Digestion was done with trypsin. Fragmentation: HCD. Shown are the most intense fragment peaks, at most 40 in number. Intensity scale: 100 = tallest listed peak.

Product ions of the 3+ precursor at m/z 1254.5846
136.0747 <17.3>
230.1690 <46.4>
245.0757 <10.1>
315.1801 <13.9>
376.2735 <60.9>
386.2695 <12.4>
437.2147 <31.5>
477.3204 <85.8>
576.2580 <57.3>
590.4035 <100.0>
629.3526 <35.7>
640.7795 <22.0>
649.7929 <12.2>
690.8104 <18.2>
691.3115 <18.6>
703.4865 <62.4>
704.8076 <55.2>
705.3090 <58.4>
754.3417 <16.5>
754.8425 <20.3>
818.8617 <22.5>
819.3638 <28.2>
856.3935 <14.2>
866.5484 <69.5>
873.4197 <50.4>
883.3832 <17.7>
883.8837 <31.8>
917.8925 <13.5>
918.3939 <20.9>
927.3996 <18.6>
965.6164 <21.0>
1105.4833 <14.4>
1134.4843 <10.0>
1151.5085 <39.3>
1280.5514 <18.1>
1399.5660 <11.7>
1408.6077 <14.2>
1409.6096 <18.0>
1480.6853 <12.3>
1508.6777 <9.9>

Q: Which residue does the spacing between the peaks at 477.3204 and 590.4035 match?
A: The spacing of 113.0831 matches leucine or isoleucine (L/I), whose residue mass is 113.0841.

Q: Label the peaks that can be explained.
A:
376.27 y1+
477.32 y2+
590.40 y3+
703.49 y4+
866.55 y5+
965.62 y6+
386.27 b1+
629.35 b3+
315.18 b3++
873.42 b5+
437.21 b5++
1151.51 b7+
576.26 b7++
1280.55 b8+
640.78 b8++
1408.61 b9+
704.81 b9++
754.34 b10++
818.86 b11++
883.38 b12++
856.39 b5-NH3+
1134.48 b7-NH3+
917.89 b13-H2O++
918.39 b13-NH3++
245.08 internal-DE
136.07 imm Y
230.17 cleaved tag
705.31 b9++ isotope
754.84 b10++ isotope
819.36 b11++ isotope
883.88 b12++ isotope
1409.61 b9+ isotope

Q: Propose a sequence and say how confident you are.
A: [TMT6plex]-RQDEDYDEQVEESLQDEDDNDVYILTK[TMT6plex] 99%

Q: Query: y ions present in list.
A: y1, y2, y3, y4, y5 and y6.

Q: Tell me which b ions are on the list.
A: b1, b3, b5, b7, b8, b9, b10, b11 and b12.

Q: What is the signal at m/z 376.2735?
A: The peak at m/z 376.2735 belongs to y1+, i.e. the last residue (K), charge 1+.

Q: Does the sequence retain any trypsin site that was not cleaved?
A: The number of missed sites is 1: after R1.